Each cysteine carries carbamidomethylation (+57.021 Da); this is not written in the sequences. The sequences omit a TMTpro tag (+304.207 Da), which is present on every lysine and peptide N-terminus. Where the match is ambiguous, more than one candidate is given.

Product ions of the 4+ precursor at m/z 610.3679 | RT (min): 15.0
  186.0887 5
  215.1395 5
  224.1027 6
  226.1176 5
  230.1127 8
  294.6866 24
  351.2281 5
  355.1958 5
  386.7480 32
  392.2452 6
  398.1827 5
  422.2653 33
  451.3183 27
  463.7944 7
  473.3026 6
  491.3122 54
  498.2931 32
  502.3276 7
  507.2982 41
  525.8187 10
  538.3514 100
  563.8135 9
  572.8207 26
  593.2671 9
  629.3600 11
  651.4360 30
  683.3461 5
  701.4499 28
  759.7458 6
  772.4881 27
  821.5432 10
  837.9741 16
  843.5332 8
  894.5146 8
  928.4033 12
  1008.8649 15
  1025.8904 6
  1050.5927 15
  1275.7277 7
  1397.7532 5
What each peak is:
* 451.3183 = y1 +K
* 538.3514 = y2 +S
* 651.4360 = y3 +I
* 821.5432 = y5 +GL
* 392.2452 = b1 +S
* 491.3122 = b2 +V
* 701.4499 = b4 +PL
* 772.4881 = b5 +A
* 843.5332 = b6 +A
* 1275.7277 = b10
* 473.3026 = b2-18
* 186.0887 = int. QG
* 215.1395 = int. IT
* 230.1127 = int. TQ
Interpretation: SVPLAATSMLITQGLISK
How sure: firm
Chemical formula: C97[13C]14H194N22[15N]4O31S; Calculated monoisotopic mass: 2437.4475 Da; Error: -2.1 ppm; Matched intensity: 48%; Organism: Homo sapiens

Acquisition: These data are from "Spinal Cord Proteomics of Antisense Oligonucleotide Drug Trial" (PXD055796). The sample derives from Homo sapiens. The sample: run type: fraction series; material: spinal cord tissue; extract: high-pH reversed-phase peptide fraction; fraction: 54. The proteins had been digested by trypsin. Instrument: Orbitrap Astral; fragmentation: HCD.